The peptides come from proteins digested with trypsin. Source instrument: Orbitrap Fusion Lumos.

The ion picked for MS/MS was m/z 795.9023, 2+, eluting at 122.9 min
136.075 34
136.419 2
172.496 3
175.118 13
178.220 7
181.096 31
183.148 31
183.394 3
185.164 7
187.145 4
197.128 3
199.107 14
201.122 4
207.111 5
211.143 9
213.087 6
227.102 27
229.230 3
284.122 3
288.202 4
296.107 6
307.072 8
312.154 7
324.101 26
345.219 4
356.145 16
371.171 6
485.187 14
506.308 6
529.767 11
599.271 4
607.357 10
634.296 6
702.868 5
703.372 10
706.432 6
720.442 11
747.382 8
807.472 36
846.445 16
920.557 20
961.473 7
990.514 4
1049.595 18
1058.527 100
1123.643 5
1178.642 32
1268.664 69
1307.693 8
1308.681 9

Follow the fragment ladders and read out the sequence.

At charge 2+, a precursor m/z of 795.9023 gives a neutral mass of 1589.790 Da.

y ladder as read from the C-terminus, with water plus a proton (19.018) as the base:
y1 175.118: +156.100 = R
y2 288.202: +113.084 = L/I
y4 506.308: +218.106 = tentatively A + F, order unknown
y5 607.357: +101.049 = T
y6 720.442: +113.085 = L/I
y7 807.472: +87.030 = S
y8 920.557: +113.085 = L/I
y9 1049.595: +129.038 = E
y10 1178.642: +129.047 = E
y11 1307.693: +129.051 = E
Beyond the last y ion, up to the whole peptide (MH+): 283.10 = an unassigned stretch

These singly charged ions give only part of the sequence: [283.10 Da]EEELSLT[218.106 Da]LR. Each L may be isoleucine.

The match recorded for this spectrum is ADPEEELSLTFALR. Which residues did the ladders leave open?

283.10 = ADP (calculated 283.117)
218.106 = FA (calculated 218.106)
Calculated mass 1589.794 Da; observed 1589.790 Da.

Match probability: 99%
Identified fragments:
| m/z | ion |
|---|---|
| 175.118 | y1 |
| 284.122 | b3 |
| 288.202 | y2 |
| 356.145 | int. PEE |
| 485.187 | int. PEEE |
| 506.308 | y4 |
| 607.357 | y5 |
| 702.868 | y12^2 |
| 720.442 | y6 |
| 807.472 | y7 |
| 920.557 | y8 |
| 1049.595 | y9 |
| 1178.642 | y10 |
| 1307.693 | y11 |
Probably co-isolated: YC[Carbamidomethyl]PIPDVLC[Carbamidomethyl]ELGR [z=2] - b2 324.101, y5 634.296, y6 747.382, y7 846.445, y8 961.473, y9 1058.527, y11 1268.664